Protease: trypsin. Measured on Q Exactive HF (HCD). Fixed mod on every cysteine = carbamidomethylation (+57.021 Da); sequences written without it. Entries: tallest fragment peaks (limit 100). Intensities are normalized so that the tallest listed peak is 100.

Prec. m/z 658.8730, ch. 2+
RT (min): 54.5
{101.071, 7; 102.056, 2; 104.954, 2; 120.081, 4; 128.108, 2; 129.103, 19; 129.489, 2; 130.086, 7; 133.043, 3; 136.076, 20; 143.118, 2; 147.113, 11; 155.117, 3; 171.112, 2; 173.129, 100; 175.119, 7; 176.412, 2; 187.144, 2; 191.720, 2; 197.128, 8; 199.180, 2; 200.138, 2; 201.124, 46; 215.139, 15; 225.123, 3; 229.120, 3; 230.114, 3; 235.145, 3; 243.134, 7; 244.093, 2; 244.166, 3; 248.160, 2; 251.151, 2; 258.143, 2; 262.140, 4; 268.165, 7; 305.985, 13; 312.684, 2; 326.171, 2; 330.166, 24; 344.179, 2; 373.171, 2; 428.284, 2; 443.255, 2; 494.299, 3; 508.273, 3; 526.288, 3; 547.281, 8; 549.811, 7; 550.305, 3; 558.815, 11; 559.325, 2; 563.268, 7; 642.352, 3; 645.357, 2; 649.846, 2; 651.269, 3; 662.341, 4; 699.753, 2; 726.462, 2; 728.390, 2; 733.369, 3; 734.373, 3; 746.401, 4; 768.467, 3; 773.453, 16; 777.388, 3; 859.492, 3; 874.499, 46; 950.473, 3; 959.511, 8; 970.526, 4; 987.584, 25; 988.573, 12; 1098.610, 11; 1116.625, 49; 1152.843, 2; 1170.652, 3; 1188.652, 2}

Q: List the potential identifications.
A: {"TVELTILREDK": "99%"}

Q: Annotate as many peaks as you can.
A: 102.056 -> imm E; 129.103 -> y1-H2O; 130.086 -> y1-NH3; 147.113 -> y1; 173.129 -> a2; 187.144 -> internal LT-CO; 197.128 -> internal LT-H2O; 201.124 -> b2; 215.139 -> internal LT; 225.123 -> internal EL-H2O; 229.120 -> internal VE; 243.134 -> internal EL; 262.140 -> y2; 326.171 -> internal ELT-H2O; 330.166 -> b3; 344.179 -> internal ELT; 373.171 -> y3-H2O; 443.255 -> b4; 494.299 -> y8(2+); 526.288 -> b5-H2O; 547.281 -> y4; 549.811 -> y9-H2O(2+); 550.305 -> y9-NH3(2+); 558.815 -> y9(2+); 642.352 -> y5-H2O; 773.453 -> y6; 874.499 -> y7; 987.584 -> y8; 1098.610 -> y9-H2O; 1116.625 -> y9

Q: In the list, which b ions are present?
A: b2, b3 and b4.